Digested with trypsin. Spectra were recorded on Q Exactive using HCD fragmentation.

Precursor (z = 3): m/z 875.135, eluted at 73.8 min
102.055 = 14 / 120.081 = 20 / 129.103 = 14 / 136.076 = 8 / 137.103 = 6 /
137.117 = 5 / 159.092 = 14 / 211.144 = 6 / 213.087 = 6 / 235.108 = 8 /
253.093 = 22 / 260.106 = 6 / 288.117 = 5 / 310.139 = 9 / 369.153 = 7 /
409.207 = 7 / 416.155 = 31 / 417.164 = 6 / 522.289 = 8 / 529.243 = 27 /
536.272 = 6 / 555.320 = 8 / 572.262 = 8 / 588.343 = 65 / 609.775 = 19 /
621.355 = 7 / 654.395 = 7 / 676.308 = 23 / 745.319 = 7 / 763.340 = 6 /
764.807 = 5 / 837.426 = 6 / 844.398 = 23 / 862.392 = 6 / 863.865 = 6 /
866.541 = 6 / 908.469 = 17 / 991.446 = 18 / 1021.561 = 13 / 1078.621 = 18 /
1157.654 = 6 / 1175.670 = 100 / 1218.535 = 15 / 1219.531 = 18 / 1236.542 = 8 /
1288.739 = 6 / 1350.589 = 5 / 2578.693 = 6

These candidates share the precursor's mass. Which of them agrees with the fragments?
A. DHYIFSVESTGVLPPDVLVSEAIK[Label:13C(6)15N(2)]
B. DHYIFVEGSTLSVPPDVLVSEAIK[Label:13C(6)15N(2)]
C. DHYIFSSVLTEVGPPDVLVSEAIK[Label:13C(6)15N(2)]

A = DHYIFSVESTGVLPPDVLVSEAIK[Label:13C(6)15N(2)]. A count of matched b and y ions gives 14 for A, 10 for B and 11 for C.

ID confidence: very likely
Fragment matches: y11 = 1175.67, y11^2+ = 588.34, b3 = 416.16, b4 = 529.24, b7-H2O = 844.40, b5 = 676.31, b2 = 253.09, Imm-F = 120.08, b11-H2O^2+ = 609.78, y10 = 1078.62, b8 = 991.45, b11-H2O isotope = 1219.53, b11-H2O = 1218.54, Imm-E = 102.06, int(PPD) = 310.14, Imm-Y = 136.08, b11 = 1236.54, y5 = 555.32, int(FS) = 235.11, int(PPDVL) = 522.29, int(PPDV) = 409.21, int(PPDVLV) = 621.36, b6-H2O = 745.32, y6 = 654.40, int(PD) = 213.09, b6 = 763.34, y8 = 866.54, int(LP) = 211.14, y12 = 1288.74, y11-H2O = 1157.65, int(SEA) = 288.12, y1-H2O = 137.12